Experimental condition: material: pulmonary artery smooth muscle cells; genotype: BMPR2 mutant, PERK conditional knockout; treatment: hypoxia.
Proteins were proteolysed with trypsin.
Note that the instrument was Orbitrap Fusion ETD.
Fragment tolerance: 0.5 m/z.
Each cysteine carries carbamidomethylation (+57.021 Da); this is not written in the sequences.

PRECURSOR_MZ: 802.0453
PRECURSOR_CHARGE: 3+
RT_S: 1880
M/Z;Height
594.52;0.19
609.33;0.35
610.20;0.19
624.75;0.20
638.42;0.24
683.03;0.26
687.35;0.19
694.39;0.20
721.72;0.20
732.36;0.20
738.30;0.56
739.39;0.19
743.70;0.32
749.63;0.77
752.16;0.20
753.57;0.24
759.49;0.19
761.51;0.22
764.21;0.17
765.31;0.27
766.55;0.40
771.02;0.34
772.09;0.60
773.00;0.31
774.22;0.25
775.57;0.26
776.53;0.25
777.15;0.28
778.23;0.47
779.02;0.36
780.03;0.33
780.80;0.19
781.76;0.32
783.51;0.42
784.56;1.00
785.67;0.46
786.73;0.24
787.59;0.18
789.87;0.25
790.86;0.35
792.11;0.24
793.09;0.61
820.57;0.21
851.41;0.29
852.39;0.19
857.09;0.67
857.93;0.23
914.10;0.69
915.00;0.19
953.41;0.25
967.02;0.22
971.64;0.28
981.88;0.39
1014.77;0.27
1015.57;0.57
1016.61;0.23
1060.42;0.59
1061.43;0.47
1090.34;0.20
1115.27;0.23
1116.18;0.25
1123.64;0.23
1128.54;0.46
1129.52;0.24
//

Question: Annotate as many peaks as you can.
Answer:
y5	609.33
y6	738.30
y7	851.41
y9	1128.54
y11++	683.03
y14++	857.09
y15++	914.10
y16++	971.64
y19++	1123.64
y19+++	749.63
b14++	777.15
b17++	967.02
y6 isotope	739.39
y7 isotope	852.39
y9 isotope	1129.52

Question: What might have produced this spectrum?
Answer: ASGCSDNPNHHVNYLEHVVVR (prob. 0.99)

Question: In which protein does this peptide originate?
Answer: Proprotein convertase subtilisin/kexin type 5 (Pcsk5, Q04592), residues 493 to 513.

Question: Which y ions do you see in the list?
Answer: y5, y6, y7, y9, y11, y14, y15, y16 and y19.

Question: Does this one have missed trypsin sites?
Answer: Missed sites: 0.